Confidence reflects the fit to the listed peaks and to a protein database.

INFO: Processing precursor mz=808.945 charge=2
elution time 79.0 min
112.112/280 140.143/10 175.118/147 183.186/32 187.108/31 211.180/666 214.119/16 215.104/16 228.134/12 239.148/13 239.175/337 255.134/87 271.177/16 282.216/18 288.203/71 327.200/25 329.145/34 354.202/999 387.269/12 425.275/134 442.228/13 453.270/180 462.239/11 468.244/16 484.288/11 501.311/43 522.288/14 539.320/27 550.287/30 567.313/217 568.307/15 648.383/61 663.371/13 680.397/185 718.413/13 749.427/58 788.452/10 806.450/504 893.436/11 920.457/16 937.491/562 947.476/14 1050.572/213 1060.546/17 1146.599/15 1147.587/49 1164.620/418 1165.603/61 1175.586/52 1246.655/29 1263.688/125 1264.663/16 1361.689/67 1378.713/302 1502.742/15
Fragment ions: y(1) (175.118); internal DV-28 (187.108); a(2) (211.180); internal VN (214.119); internal DV (215.104); internal NL (228.134); b(2) (239.175); y(2)-17 (271.177); y(2) (288.203); internal VNL (327.200); internal DVN (329.145); b(3) (354.202); y(3) (387.269); a(4) (425.275); internal LDVN (442.228); b(4) (453.270); y(4)-17 (484.288); y(4) (501.311); a(5) (539.320); b(5)-17 (550.287); b(5) (567.313); y(5) (648.383); b(6)-17 (663.371); b(6) (680.397); y(6) (749.427); y(7) (806.450); y(8)-17 (920.457); y(8) (937.491); y(9) (1050.572); y(10)-18 (1146.599); y(10)-17 (1147.587); y(10) (1164.620); y(11)-17 (1246.655); y(11) (1263.688); y(12)-17 (1361.689); y(12) (1378.713)
Peptide: [Delta:H(2)C(2)]-VLDVNLMGTFNVIR, probability 0.85
Calculated mass: 1615.8756 Da
Bonds covered: 12 of 13
From protein: 3-hydroxyacyl-CoA dehydrogenase type-2 (HSD17B10, Q99714)
Species: Homo sapiens
Neutral mass: 1615.875 Da
Order not shown by the fragments: V1-L2

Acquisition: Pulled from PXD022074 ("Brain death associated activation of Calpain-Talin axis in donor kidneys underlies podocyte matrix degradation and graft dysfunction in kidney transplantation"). This one is from Homo sapiens. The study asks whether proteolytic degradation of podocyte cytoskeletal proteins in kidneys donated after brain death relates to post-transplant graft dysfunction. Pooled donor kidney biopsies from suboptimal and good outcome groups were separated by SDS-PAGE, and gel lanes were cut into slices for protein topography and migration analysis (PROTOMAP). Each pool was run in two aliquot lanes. Conditions of this sample: run type: fraction series; material: kidney cortex biopsy, pooled; fraction: gel slice 19. The digest was prepared with trypsin. The data come from Q Exactive HF.